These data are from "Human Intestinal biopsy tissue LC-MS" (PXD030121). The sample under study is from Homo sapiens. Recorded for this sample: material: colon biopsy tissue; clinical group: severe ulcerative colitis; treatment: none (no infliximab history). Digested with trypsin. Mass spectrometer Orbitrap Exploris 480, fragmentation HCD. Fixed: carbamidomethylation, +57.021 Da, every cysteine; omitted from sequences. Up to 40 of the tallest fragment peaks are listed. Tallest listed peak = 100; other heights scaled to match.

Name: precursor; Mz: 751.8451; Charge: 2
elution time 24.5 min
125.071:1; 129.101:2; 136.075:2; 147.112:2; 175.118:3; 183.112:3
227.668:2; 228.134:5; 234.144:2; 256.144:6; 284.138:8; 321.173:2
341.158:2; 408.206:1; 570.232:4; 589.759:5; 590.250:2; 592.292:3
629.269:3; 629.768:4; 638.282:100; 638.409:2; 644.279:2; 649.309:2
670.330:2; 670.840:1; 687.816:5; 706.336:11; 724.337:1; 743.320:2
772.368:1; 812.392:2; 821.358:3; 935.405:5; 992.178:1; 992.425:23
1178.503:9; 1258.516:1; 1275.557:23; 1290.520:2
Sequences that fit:
  GAVPWGNDGGPSSSSK (very high)
PTMs: none
Matched intensity: 89%
Taxon: Homo sapiens
Measured neutral mass: 1501.676 Da
Order not fixed by the main ion series: G1-A2, P11-S12
Fragment ions:
mz,ion
147.112,y1
234.144,y2
321.173,y3
408.206,y4
592.292,y6
649.309,y7
706.336,y8
821.358,y9
935.405,y10
992.425,y11
1178.503,y12
589.759,y12++
1275.557,y13
638.282,y13++
687.816,y14++
228.134,b3
129.101,y1-H2O
1258.516,y13-NH3
629.269,y13-H2O++
629.768,y13-NH3++
256.144,PW-CO internal
284.138,PW internal
341.158,PWG internal
570.232,PWGND internal